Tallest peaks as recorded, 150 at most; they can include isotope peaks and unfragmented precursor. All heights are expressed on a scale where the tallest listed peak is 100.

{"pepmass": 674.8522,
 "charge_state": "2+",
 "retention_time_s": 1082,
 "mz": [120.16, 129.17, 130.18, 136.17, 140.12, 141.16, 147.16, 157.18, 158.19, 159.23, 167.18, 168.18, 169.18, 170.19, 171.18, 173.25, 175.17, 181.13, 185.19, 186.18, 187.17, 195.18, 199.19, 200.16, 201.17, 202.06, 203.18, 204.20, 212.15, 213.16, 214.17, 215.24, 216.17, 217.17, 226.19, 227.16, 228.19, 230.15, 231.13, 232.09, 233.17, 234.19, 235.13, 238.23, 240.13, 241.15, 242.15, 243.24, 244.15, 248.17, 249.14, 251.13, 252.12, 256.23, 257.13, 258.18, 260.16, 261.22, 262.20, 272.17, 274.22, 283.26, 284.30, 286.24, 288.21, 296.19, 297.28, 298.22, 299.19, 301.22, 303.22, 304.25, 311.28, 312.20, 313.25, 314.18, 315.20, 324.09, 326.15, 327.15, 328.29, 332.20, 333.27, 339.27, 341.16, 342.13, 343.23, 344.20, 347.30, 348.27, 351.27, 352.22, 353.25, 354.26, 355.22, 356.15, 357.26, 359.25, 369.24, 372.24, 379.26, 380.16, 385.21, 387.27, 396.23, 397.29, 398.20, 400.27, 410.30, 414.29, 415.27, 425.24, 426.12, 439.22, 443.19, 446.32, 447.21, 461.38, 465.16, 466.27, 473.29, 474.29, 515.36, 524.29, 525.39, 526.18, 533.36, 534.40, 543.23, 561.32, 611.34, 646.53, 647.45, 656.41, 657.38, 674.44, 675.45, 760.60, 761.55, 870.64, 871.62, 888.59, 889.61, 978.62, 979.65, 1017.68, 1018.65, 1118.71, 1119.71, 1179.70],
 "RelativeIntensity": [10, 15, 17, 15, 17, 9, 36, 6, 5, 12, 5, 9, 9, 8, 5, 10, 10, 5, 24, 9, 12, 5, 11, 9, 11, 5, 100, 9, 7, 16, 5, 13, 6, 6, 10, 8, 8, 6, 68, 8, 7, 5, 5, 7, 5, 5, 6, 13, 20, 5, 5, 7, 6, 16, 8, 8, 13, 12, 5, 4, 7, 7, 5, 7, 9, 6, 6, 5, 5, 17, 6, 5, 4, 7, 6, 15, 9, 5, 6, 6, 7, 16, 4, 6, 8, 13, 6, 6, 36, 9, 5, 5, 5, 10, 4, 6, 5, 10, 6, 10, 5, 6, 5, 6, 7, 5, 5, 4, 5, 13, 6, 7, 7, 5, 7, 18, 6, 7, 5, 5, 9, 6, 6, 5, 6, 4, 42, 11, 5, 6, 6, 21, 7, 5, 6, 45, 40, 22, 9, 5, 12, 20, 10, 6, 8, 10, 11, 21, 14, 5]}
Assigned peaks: 147.16 is y1; 260.16 is y2; 347.30 is y3; 446.32 is y4; 533.36 is y5; 646.53 is y6; 760.60 is y7; 888.59 is y8; 1017.68 is y9; 1118.71 is y10; 231.13 is b2; 332.20 is b3; 129.17 is y1-H2O; 130.18 is y1-NH3; 243.24 is y2-NH3; 515.36 is y5-H2O; 870.64 is y8-H2O; 213.16 is b2-H2O; 314.18 is b3-H2O; 443.19 is b4-H2O; 203.18 is a2; 561.32 is a5; 447.21 is y4 iso1; 534.40 is y5 iso1; 647.45 is y6 iso1; 761.55 is y7 iso1; 889.61 is y8 iso1; 1119.71 is y10 iso1
Call: TETEQNISVSIK [confident]
Mods: none; Elemental formula: C56H97N15O23; Calculated monoisotopic mass: 1347.6882 Da; Error: +1.2 ppm; Bond coverage: 10 of 11; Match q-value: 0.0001; Residues the ladder does not order: T1-E2

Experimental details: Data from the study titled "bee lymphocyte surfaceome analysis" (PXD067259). Species: Apis mellifera. Recorded for this sample: material: hemocytes; extract: cell-surface tryptic shaving peptides. Digestion: trypsin. Spectra were recorded on Orbitrap Exploris 240 using HCD fragmentation. The fragment scans are low resolution (about ±0.5 m/z).